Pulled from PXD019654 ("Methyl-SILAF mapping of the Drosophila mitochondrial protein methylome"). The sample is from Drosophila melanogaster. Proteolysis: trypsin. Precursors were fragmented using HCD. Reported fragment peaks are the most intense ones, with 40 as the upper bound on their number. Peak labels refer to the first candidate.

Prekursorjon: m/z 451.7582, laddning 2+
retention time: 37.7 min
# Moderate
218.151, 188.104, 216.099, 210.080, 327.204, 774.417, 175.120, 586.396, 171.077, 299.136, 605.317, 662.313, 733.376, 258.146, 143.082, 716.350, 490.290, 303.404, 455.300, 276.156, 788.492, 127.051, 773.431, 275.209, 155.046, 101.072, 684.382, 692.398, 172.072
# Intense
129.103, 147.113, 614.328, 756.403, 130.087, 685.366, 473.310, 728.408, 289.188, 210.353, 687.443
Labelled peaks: 147.113: y1 +K, 218.151: y2 +A, 289.188: y3 +A, 614.328: b6, 685.366: b7 +A, 756.403: b8 +A, 129.103: y1-H2O, 130.087: y1-NH3, 728.408: a8, 143.082: AA internal
Ranking:
1. TGLRADAAK [probable, 90%]
Calculated monoisotopic mass: 901.4981 Da | Precursor mass error: +4.1 ppm | Intensity explained: 60% | Bond coverage: 3 of 8 | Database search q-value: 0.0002 | From protein: Protein stunted (sun, Q9VXN2) | Residues: 28-36 | Species: Drosophila melanogaster | Neutral mass: 901.502 Da
Further peaks fit a co-eluting peptide: NTTIPTKK [z=2] - 216.099: b2, 275.209: y2, 473.310: y4, 586.396: y5, 687.443: y6, 788.492: y7